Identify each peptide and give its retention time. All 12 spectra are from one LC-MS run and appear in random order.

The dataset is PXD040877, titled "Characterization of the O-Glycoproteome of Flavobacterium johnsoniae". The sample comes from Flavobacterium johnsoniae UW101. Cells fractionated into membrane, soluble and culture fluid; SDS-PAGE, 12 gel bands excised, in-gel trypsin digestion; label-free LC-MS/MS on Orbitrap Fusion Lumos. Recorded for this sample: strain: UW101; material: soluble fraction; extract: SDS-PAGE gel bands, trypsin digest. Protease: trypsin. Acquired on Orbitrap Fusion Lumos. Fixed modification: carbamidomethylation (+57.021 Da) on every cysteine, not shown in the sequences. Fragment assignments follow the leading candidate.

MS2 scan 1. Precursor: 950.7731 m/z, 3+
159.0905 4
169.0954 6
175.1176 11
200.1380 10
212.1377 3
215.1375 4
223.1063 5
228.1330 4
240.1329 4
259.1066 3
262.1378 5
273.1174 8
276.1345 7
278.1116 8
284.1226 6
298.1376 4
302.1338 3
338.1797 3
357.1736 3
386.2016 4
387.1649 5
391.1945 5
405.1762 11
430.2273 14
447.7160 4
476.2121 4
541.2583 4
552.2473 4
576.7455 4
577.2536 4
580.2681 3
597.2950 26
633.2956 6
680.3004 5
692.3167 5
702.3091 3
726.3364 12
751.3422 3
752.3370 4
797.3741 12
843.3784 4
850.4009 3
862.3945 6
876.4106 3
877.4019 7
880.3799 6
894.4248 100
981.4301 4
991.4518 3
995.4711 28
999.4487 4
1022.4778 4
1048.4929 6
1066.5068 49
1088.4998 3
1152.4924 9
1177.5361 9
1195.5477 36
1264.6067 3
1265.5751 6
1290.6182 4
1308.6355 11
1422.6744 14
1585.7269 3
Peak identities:
m/z 175.1176: y1 +R
m/z 338.1797: y2 +Y
m/z 597.2950: y5 +GTT
m/z 726.3364: y6 +E
m/z 797.3741: y7 +A
m/z 894.4248: y8 +P
m/z 447.7160: y8++
m/z 995.4711: y9 +T
m/z 1066.5068: y10 +A
m/z 1195.5477: y11 +E
m/z 1308.6355: y12 +L
m/z 1422.6744: y13 +N
m/z 1585.7269: y14 +Y
m/z 276.1345: b2 +M[Oxidation]K
m/z 405.1762: b3 +E
m/z 552.2473: b4 +F
m/z 680.3004: b5 +Q
m/z 751.3422: b6 +A
m/z 880.3799: b7 +E
m/z 981.4301: b8 +T
m/z 1152.4924: b10 +GN
m/z 576.7455: b10++
m/z 1265.5751: b11 +L
m/z 633.2956: b11++
m/z 580.2681: y5-NH3
m/z 876.4106: y8-H2O
m/z 877.4019: y8-NH3
m/z 1048.4929: y10-H2O
m/z 1177.5361: y11-H2O
m/z 1290.6182: y12-H2O
m/z 212.1377: b2-CH4SO
m/z 259.1066: b2-NH3
m/z 387.1649: b3-H2O
m/z 1088.4998: b10-CH4SO
m/z 169.0954: PA internal
m/z 200.1380: NL-CO internal
m/z 228.1330: NL internal
m/z 273.1174: TGN internal
m/z 278.1116: YN internal
m/z 284.1226: AET-H2O internal
m/z 298.1376: PAE internal
m/z 302.1338: AET internal
m/z 357.1736: NLE internal
m/z 386.2016: TGNL internal
m/z 391.1945: NLY internal
m/z 476.2121: EFQA internal
Peptide: M[Oxidation]KEFQAETGNLYNLEATPAEGTTYR
Confidence: 0.99
Alternatives: -
Eluted at 32.7 min

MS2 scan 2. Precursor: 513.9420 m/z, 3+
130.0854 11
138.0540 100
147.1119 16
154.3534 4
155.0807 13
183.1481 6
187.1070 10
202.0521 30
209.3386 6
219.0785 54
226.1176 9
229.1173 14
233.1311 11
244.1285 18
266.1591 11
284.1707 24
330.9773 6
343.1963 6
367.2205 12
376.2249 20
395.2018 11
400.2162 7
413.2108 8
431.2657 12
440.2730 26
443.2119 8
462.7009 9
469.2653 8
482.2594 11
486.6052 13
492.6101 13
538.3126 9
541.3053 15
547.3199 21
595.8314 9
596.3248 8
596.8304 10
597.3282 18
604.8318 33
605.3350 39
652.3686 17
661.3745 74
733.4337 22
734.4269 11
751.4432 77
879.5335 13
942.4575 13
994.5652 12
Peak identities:
m/z 147.1119: y1 +K
m/z 284.1707: y2 +H
m/z 413.2108: y3 +E
m/z 541.3053: y4 +K
m/z 751.4432: y6 +PI
m/z 376.2249: y6++
m/z 879.5335: y7 +K
m/z 440.2730: y7++
m/z 994.5652: y8 +D
m/z 547.3199: y9++ +V
m/z 604.8318: y10++ +D
m/z 661.3745: y11++ +L
m/z 219.0785: b2 +AM[Oxidation]
m/z 130.0854: y1-NH3
m/z 266.1591: y2-H2O
m/z 395.2018: y3-H2O
m/z 733.4337: y6-H2O
m/z 367.2205: y6-H2O++
m/z 431.2657: y7-H2O++
m/z 538.3126: y9-H2O++
m/z 595.8314: y10-H2O++
m/z 596.3248: y10-NH3++
m/z 652.3686: y11-H2O++
m/z 155.0807: b2-CH4SO
m/z 482.2594: b5-CH4SO
m/z 492.6101: p-CH4SO+++
m/z 229.1173: LD internal
m/z 244.1285: DK internal
m/z 343.1963: VDK internal
m/z 443.2119: LDVD internal
m/z 605.3350: PIKEH internal
m/z 596.8304: y10-NH3++ isotope
Peptide: AM[Oxidation]LDVDKPIKEHK
Confidence: 0.99
Alternatives: -
Eluted at 20.6 min

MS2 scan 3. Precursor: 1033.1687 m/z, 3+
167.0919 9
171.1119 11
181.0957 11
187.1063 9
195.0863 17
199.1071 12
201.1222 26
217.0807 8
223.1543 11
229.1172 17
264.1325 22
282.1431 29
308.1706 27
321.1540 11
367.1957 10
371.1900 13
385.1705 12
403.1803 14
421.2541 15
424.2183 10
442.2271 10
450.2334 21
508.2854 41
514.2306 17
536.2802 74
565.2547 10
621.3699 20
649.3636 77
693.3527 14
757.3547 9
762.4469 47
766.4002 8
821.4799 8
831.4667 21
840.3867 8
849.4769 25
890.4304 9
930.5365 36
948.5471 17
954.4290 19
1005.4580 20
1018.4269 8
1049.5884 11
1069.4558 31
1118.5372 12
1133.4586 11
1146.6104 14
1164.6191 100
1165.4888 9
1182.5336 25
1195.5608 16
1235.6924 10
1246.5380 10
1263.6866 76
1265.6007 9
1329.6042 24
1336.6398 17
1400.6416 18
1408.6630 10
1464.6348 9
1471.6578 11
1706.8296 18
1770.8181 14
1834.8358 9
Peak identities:
m/z 367.1957: y3 +GYK
m/z 514.2306: y4 +M[Oxidation]
m/z 757.3547: y6 +KD
m/z 1018.4269: y8 +NM[Oxidation]
m/z 1133.4586: y9 +D
m/z 1246.5380: y10 +L
m/z 1464.6348: y12 +AF
m/z 1834.8358: y16
m/z 229.1172: b2 +DI
m/z 536.2802: b5 +IGH
m/z 649.3636: b6 +I
m/z 762.4469: b7 +L
m/z 849.4769: b8 +S
m/z 948.5471: b9 +V
m/z 1049.5884: b10 +T
m/z 1164.6191: b11 +D
m/z 1263.6866: b12 +V
m/z 450.2334: y4-CH4SO
m/z 565.2547: y5-CH4SO
m/z 693.3527: y6-CH4SO
m/z 840.3867: y7-CH4SO
m/z 954.4290: y8-CH4SO
m/z 1069.4558: y9-CH4SO
m/z 1182.5336: y10-CH4SO
m/z 1329.6042: y11-CH4SO
m/z 1400.6416: y12-CH4SO
m/z 1770.8181: y16-CH4SO
m/z 831.4667: b8-H2O
m/z 930.5365: b9-H2O
m/z 1146.6104: b11-H2O
m/z 201.1222: a2
m/z 508.2854: a5
m/z 621.3699: a6
m/z 821.4799: a8
m/z 1235.6924: a12
m/z 167.0919: GH-CO internal
m/z 171.1119: IG internal
m/z 181.0957: PT-H2O internal
m/z 187.1063: SV internal
m/z 195.0863: GH internal
m/z 199.1071: PT internal
m/z 217.0807: TD internal
m/z 308.1706: IGH internal
m/z 371.1900: PTTA internal
m/z 403.1803: SVTD internal
m/z 421.2541: IIGH internal
m/z 442.2271: PTTAA internal
Peptide: DIIGHILSVTDVPTTAAFLDNM[Oxidation]KDM[Oxidation]GYK
Confidence: 0.99
Alternatives: -
Eluted at 43.0 min

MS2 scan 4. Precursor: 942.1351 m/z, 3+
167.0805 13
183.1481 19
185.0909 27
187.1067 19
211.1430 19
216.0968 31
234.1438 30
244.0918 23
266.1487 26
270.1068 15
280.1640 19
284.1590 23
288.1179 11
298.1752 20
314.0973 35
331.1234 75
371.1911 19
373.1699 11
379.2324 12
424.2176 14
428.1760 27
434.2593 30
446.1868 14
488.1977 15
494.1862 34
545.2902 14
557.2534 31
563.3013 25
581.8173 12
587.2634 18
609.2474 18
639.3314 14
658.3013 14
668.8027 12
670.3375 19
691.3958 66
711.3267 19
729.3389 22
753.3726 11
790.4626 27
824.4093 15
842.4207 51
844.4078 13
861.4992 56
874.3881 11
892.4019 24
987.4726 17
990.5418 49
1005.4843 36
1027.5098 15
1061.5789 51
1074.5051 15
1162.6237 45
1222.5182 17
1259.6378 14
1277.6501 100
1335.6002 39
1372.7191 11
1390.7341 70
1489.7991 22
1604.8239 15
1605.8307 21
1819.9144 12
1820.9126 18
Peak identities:
m/z 234.1438: y2 +SK
m/z 434.2593: y4 +SL
m/z 563.3013: y5 +E
m/z 691.3958: y6 +K
m/z 790.4626: y7 +V
m/z 861.4992: y8 +A
m/z 990.5418: y9 +E
m/z 1061.5789: y10 +A
m/z 1162.6237: y11 +T
m/z 581.8173: y11++
m/z 1277.6501: y12 +D
m/z 639.3314: y12++
m/z 1390.7341: y13 +I
m/z 1489.7991: y14 +V
m/z 1604.8239: y15 +D
m/z 1819.9144: y17 +SQ
m/z 1027.5098: y19++ +AY
m/z 211.1430: b2 +IP
m/z 298.1752: b3 +S
m/z 670.3375: b7
m/z 842.4207: b9 +TA
m/z 1005.4843: b10 +Y
m/z 1335.6002: b13 +SQD
m/z 545.2902: y5-H2O
m/z 1259.6378: y12-H2O
m/z 1372.7191: y13-H2O
m/z 280.1640: b3-H2O
m/z 379.2324: b4-H2O
m/z 753.3726: b8-H2O
m/z 824.4093: b9-H2O
m/z 987.4726: b10-H2O
m/z 1074.5051: b11-H2O
m/z 183.1481: a2
m/z 167.0805: PS-H2O internal
m/z 185.0909: PS internal
m/z 187.1067: SV internal
m/z 216.0968: SQ internal
m/z 244.0918: QD internal
m/z 266.1487: PSV-H2O internal
m/z 270.1068: ADT-H2O internal
m/z 284.1590: PSV internal
m/z 288.1179: ADT internal
m/z 331.1234: SQD internal
m/z 371.1911: PSVS internal
m/z 373.1699: VSAD internal
m/z 494.1862: YSQD internal
m/z 557.2534: PSVSAD internal
m/z 1605.8307: y15 isotope
m/z 1820.9126: y17 isotope
Peptide: IPSVSADTAYSQDVIDTAEAVKESLSK
Confidence: 0.98
Alternatives: -
Eluted at 43.0 min

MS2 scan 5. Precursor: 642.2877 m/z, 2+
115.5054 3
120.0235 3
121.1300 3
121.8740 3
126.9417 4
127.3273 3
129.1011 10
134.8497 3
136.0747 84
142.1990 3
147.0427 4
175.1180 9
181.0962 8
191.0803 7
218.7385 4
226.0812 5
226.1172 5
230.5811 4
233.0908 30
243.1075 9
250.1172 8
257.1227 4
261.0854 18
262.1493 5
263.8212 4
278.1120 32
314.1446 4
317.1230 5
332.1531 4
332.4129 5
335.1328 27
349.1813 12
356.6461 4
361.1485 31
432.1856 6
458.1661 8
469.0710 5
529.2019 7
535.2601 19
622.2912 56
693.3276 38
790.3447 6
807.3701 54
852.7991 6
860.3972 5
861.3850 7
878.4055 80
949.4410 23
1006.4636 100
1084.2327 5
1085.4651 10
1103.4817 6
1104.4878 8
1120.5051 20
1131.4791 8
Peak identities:
m/z 175.1180: y1 +R
m/z 262.1493: y2 +S
m/z 349.1813: y3 +S
m/z 535.2601: y4 +W
m/z 622.2912: y5 +S
m/z 693.3276: y6 +A
m/z 807.3701: y7 +N
m/z 878.4055: y8 +A
m/z 949.4410: y9 +A
m/z 1006.4636: y10 +G
m/z 1120.5051: y11 +N
m/z 278.1120: b2 +YN
m/z 335.1328: b3 +G
m/z 332.1531: y3-NH3
m/z 790.3447: y7-NH3
m/z 860.3972: y8-H2O
m/z 861.3850: y8-NH3
m/z 1103.4817: y11-NH3
m/z 261.0854: b2-NH3
m/z 317.1230: b3-H2O
m/z 250.1172: a2
m/z 243.1075: NGA internal
m/z 257.1227: AAN internal
m/z 314.1446: NGAA internal
m/z 361.1485: SWS internal
m/z 432.1856: ASWS internal
m/z 136.0747: imm(Y)
m/z 1104.4878: y11-NH3 isotope
Peptide: YNGAANASWSSR
Confidence: 0.99
Alternatives: -
Eluted at 23.4 min

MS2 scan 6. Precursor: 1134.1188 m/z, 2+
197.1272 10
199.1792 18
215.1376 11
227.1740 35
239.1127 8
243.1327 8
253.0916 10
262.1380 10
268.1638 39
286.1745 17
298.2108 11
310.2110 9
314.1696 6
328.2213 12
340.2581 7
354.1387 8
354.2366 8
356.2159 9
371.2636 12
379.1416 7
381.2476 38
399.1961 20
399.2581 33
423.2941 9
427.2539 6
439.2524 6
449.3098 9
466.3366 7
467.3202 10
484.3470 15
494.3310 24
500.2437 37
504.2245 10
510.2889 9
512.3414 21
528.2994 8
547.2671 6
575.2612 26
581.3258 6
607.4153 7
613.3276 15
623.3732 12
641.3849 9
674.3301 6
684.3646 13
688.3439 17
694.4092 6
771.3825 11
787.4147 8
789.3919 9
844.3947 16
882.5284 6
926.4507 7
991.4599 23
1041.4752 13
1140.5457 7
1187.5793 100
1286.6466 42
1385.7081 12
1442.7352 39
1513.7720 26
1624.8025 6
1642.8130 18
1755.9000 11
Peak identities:
m/z 262.1380: y2 +DK
m/z 399.1961: y3 +H
m/z 500.2437: y4 +T
m/z 613.3276: y5 +I
m/z 684.3646: y6 +A
m/z 844.3947: y7 +C
m/z 991.4599: y8 +F
m/z 1187.5793: y10 +PV
m/z 1286.6466: y11 +V
m/z 1385.7081: y12 +V
m/z 1442.7352: y13 +G
m/z 1513.7720: y14 +A
m/z 1642.8130: y15 +E
m/z 1755.9000: y16 +L
m/z 227.1740: b2 +LL
m/z 298.2108: b3 +A
m/z 399.2581: b4 +T
m/z 512.3414: b5 +L
m/z 882.5284: b9
m/z 1624.8025: y15-H2O
m/z 381.2476: b4-H2O
m/z 494.3310: b5-H2O
m/z 607.4153: b6-H2O
m/z 199.1792: a2
m/z 371.2636: a4
m/z 484.3470: a5
m/z 197.1272: VP internal
m/z 215.1376: TL internal
m/z 239.1127: TH internal
m/z 243.1327: LE internal
m/z 253.0916: HD internal
m/z 268.1638: LAT-H2O internal
m/z 286.1745: LAT internal
m/z 310.2110: TLL-H2O internal
m/z 314.1696: LEA internal
m/z 328.2213: TLL internal
m/z 354.1387: THD internal
m/z 356.2159: LLE internal
m/z 379.1416: FCA internal
m/z 427.2539: LLEA internal
m/z 504.2245: PVFC internal
m/z 575.2612: PVFCA internal
m/z 688.3439: PVFCAI internal
Peptide: LLATLLEAGVVPVFCAITHDK
Confidence: 0.99
Alternatives: -
Eluted at 47.6 min

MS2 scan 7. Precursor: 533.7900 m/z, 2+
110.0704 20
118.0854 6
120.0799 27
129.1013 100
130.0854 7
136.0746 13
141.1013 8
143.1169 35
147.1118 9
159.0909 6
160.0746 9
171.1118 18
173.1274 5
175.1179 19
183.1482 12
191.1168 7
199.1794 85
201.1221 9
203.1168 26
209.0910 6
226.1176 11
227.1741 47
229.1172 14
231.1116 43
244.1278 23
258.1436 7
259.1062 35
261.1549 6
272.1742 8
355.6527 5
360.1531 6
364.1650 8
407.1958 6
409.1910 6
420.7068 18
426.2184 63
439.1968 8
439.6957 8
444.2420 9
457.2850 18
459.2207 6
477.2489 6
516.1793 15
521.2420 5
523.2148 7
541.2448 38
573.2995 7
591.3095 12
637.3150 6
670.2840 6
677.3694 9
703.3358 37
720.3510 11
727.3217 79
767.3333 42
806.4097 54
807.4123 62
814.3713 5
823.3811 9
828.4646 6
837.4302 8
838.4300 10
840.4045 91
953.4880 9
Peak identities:
m/z 175.1179: y1 +R
m/z 426.2184: y3 +HN
m/z 541.2448: y4 +D
m/z 727.3217: y5 +W
m/z 364.1650: y5++
m/z 840.4045: y6 +I
m/z 420.7068: y6++
m/z 953.4880: y7 +I
m/z 477.2489: y7++
m/z 227.1741: b2 +II
m/z 409.1910: y3-NH3
m/z 355.6527: y5-NH3++
m/z 823.3811: y6-NH3
m/z 199.1794: a2
m/z 110.0704: imm(H)
m/z 159.0909: imm(W)
Peptide: IIIWDHNR
Confidence: 0.99
Alternatives: -
Eluted at 26.7 min

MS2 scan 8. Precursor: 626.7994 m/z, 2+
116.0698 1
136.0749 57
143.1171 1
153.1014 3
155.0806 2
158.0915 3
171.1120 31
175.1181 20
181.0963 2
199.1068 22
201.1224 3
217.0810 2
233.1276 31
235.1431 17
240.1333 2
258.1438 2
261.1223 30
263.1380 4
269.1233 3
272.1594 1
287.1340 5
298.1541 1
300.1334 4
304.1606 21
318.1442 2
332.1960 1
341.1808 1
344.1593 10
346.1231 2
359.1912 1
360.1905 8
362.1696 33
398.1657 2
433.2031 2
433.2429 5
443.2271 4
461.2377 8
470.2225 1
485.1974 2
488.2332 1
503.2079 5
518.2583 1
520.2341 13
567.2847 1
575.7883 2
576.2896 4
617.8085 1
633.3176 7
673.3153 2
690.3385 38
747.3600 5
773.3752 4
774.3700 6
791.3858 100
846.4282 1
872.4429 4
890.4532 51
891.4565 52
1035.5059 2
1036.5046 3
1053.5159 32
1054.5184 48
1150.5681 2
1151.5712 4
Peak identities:
m/z 175.1181: y1 +R
m/z 1054.5184: y9
m/z 1151.5712: y10 +P
m/z 576.2896: y10++
m/z 199.1068: b2 +TP
m/z 520.2341: b5 +SSF
m/z 633.3176: b6 +I
m/z 158.0915: y1-NH3
m/z 503.2079: y4-H2O
m/z 1036.5046: y9-H2O
m/z 567.2847: y10-H2O++
m/z 181.0963: b2-H2O
m/z 171.1120: a2
m/z 258.1438: a3
m/z 617.8085: p-H2O++
Peptide: TPSSFIVACDR
Confidence: 0.85
Alternatives: -
Eluted at 33.5 min

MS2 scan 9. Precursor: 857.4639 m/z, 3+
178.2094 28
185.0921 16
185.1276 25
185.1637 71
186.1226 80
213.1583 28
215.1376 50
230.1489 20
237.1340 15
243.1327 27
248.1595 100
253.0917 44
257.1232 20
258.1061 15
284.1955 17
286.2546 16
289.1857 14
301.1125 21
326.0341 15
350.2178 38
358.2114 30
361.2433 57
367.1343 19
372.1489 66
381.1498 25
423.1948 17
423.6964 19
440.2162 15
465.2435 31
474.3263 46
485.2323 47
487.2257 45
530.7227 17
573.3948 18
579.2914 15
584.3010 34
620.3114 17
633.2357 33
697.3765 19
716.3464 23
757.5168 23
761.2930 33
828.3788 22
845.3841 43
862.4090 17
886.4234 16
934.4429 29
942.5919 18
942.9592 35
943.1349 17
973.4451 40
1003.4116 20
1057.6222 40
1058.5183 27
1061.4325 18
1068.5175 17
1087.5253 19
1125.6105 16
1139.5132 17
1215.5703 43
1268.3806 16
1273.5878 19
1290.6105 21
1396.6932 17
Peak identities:
m/z 248.1595: y2 +TK
m/z 361.2433: y3 +L
m/z 474.3263: y4 +I
m/z 573.3948: y5 +V
m/z 757.5168: y7 +AI
m/z 942.5919: y9 +GQ
m/z 1057.6222: y10 +D
m/z 213.1583: b2 +LV
m/z 350.2178: b3 +H
m/z 465.2435: b4 +D
m/z 579.2914: b5 +N
m/z 716.3464: b6 +H
m/z 845.3841: b7 +E
m/z 423.1948: b7++
m/z 973.4451: b8 +Q
m/z 487.2257: b8++
m/z 1215.5703: b10 +IE
m/z 942.9592: b17++
m/z 230.1489: y2-H2O
m/z 1068.5175: b9-H2O
m/z 934.4429: b17-NH3++
m/z 185.1637: a2
m/z 185.1276: AI internal
m/z 186.1226: GK internal
m/z 215.1376: LT internal
m/z 237.1340: VH internal
m/z 243.1327: IE internal
m/z 253.0917: HD internal
m/z 257.1232: GQA internal
m/z 258.1061: EQ internal
m/z 284.1955: AIV internal
m/z 301.1125: DGQ internal
m/z 367.1343: HDN internal
m/z 372.1489: DGQA internal
m/z 381.1498: NHE internal
m/z 423.6964: b7++ isotope
Peptide: LVHDNHEQIEGKIDGQAIVILTK
Confidence: 0.99
Alternatives: -
Eluted at 31.6 min

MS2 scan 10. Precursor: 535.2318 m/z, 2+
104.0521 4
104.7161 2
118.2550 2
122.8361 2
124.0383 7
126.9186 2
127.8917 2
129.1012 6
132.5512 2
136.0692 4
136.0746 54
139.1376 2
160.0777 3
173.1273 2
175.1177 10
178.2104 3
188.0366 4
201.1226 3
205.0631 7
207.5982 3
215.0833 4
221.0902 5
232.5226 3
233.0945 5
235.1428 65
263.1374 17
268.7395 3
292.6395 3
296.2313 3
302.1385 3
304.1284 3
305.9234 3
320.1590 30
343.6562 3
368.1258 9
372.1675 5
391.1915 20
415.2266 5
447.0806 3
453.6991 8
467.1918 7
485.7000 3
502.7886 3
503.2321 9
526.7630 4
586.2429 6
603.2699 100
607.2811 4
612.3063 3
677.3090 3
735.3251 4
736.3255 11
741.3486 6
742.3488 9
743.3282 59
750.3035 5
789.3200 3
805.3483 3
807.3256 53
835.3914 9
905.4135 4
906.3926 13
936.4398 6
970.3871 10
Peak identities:
m/z 175.1177: y1 +R
m/z 391.1915: y3 +SE
m/z 603.2699: y5 +PD
m/z 302.1385: y5++
m/z 750.3035: y6 +M[Oxidation]
m/z 807.3256: y7 +G
m/z 970.3871: y8 +Y
m/z 485.7000: y8++
m/z 263.1374: b2 +VY
m/z 320.1590: b3 +G
m/z 467.1918: b4 +M[Oxidation]
m/z 586.2429: y5-NH3
m/z 743.3282: y7-CH4SO
m/z 789.3200: y7-H2O
m/z 906.3926: y8-CH4SO
m/z 453.6991: y8-CH4SO++
m/z 235.1428: a2
m/z 503.2321: p-CH4SO++
m/z 205.0631: GM[Oxidation] internal
m/z 221.0902: YG internal
m/z 368.1258: YGM[Oxidation] internal
m/z 104.0521: imm(M)
m/z 136.0746: imm(Y)
Peptide: VYGM[Oxidation]PDSER
Confidence: 0.99
Alternatives: -
Eluted at 20.4 min

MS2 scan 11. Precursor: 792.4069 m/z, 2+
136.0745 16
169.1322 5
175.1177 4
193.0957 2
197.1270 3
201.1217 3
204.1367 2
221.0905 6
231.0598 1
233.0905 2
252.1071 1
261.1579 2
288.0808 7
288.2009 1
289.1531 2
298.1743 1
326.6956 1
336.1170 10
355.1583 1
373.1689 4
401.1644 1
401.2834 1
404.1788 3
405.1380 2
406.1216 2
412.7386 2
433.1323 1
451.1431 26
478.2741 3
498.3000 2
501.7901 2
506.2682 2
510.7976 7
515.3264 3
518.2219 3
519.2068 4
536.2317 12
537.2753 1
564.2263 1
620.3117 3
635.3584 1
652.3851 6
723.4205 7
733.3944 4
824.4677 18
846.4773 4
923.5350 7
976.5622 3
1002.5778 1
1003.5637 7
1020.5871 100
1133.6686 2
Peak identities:
m/z 175.1177: y1 +R
m/z 288.2009: y2 +I
m/z 401.2834: y3 +L
m/z 515.3264: y4 +N
m/z 652.3851: y5 +H
m/z 723.4205: y6 +A
m/z 824.4677: y7 +T
m/z 412.7386: y7++
m/z 923.5350: y8 +V
m/z 1020.5871: y9 +P
m/z 510.7976: y9++
m/z 1133.6686: y10 +I
m/z 221.0905: b2 +YG
m/z 336.1170: b3 +D
m/z 451.1431: b4 +D
m/z 564.2263: b5 +I
m/z 498.3000: y4-NH3
m/z 635.3584: y5-NH3
m/z 1002.5778: y9-H2O
m/z 1003.5637: y9-NH3
m/z 501.7901: y9-H2O++
m/z 433.1323: b4-H2O
m/z 193.0957: a2
m/z 536.2317: a5
m/z 169.1322: PV-CO internal
m/z 197.1270: PV internal
m/z 201.1217: VT internal
m/z 231.0598: DD internal
m/z 252.1071: HN internal
m/z 288.0808: GDD internal
m/z 298.1743: PVT internal
m/z 401.1644: GDDI internal
m/z 478.2741: HNLI internal
m/z 506.2682: PVTAH internal
m/z 620.3117: PVTAHN internal
m/z 136.0745: imm(Y)
Peptide: YGDDIPVTAHNLIR
Confidence: 0.99
Alternatives: -
Eluted at 31.1 min

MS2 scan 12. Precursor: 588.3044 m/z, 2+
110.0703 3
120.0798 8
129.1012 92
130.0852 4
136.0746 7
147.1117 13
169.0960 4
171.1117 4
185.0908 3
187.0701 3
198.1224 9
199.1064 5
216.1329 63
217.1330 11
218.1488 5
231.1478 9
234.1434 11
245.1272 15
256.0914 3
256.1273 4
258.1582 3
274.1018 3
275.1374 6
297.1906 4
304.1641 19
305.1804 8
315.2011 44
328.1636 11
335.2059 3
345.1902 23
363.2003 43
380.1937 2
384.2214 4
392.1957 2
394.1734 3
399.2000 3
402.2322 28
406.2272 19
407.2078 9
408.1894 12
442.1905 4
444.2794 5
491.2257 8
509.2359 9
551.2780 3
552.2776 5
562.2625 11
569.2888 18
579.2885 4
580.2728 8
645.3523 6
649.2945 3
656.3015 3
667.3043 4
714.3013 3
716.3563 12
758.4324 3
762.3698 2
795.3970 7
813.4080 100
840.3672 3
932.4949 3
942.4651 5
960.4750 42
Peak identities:
m/z 147.1117: y1 +K
m/z 234.1434: y2 +S
m/z 305.1804: y3 +A
m/z 406.2272: y4 +T
m/z 569.2888: y5 +Y
m/z 716.3563: y6 +F
m/z 813.4080: y7 +P
m/z 407.2078: y7++
m/z 960.4750: y8 +F
m/z 216.1329: b2 +SK
m/z 363.2003: b3 +F
m/z 304.1641: b5++ +PF
m/z 942.4651: b8 +YTA
m/z 129.1012: y1-H2O
m/z 130.0852: y1-NH3
m/z 551.2780: y5-H2O
m/z 795.3970: y7-H2O
m/z 198.1224: b2-H2O
m/z 199.1064: b2-NH3
m/z 345.1902: b3-H2O
m/z 335.2059: a3
m/z 217.1330: FP-CO internal
m/z 245.1272: FP internal
m/z 392.1957: FPF internal
m/z 408.1894: PFY internal
m/z 509.2359: PFYT internal
m/z 580.2728: PFYTA internal
m/z 667.3043: PFYTAS internal
m/z 120.0798: imm(F)
m/z 136.0746: imm(Y)
Peptide: SKFPFYTASK
Confidence: 0.99
Alternatives: -
Eluted at 26.8 min